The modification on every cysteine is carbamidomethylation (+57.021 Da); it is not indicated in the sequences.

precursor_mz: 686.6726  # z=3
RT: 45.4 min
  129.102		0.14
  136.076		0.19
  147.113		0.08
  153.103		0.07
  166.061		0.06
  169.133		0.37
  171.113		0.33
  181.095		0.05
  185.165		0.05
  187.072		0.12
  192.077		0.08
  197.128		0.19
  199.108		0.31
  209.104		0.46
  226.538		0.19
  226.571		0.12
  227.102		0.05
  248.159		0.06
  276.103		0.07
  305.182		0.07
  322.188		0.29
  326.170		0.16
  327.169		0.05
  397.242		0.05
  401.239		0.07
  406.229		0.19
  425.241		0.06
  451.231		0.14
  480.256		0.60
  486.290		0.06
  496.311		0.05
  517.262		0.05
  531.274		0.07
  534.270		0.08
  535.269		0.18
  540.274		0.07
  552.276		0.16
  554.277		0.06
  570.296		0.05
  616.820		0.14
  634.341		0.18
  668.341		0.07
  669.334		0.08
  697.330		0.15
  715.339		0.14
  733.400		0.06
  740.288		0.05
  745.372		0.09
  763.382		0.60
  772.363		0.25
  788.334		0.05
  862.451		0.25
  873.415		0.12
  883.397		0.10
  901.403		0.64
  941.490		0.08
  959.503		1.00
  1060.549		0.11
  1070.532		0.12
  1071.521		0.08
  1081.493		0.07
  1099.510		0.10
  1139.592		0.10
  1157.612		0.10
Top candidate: AHIETYGEPTPVEVETGTK
Match confidence: confident
Lower-ranked matches: -
Molecular formula: C90H140N22O33; Calculated monoisotopic mass: 2056.9953 Da; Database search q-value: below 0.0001; Taxon: Fervidobacterium pennivorans; Precursor neutral mass: 2056.996 Da; Residues whose order the peaks leave open: A1-H2
Peaks accounted for: 129.102 [y1-18] | 136.076 [imm. Y] | 147.113 [y1] | 169.133 [internal PV-28] | 171.113 [internal PT-28] | 181.095 [internal PT-18] | 187.072 [internal GE] | 197.128 [internal PV] | 199.108 [internal PT] | 209.104 [b2] | 227.102 [internal EP] | 248.159 [y2] | 305.182 [y3] | 322.188 [b3] | 326.170 [internal PVE] | 406.229 [y4] | 425.241 [internal PVEV] | 451.231 [b4] | 480.256 [y9^2] | 517.262 [y5-18] | 534.270 [b5-18] | 535.269 [y5] | 552.276 [b5] | 570.296 [y11-18^2] | 634.341 [y6] | 697.330 [b6-18] | 715.339 [b6] | 745.372 [y7-18] | 763.382 [y7] | 772.363 [b7] | 862.451 [y8] | 873.415 [a8] | 883.397 [b8-18] | 901.403 [b8] | 941.490 [y9-18] | 959.503 [y9] | 1060.549 [y10] | 1081.493 [b10-18] | 1099.510 [b10] | 1139.592 [y11-18] | 1157.612 [y11]

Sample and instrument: Sample origin: Fervidobacterium pennivorans DSM 9078. Experimental condition: strain: DSM 9078; genome: CP003260. Proteins were cut into peptides with trypsin. The instrument in this experiment was Orbitrap Exploris 480.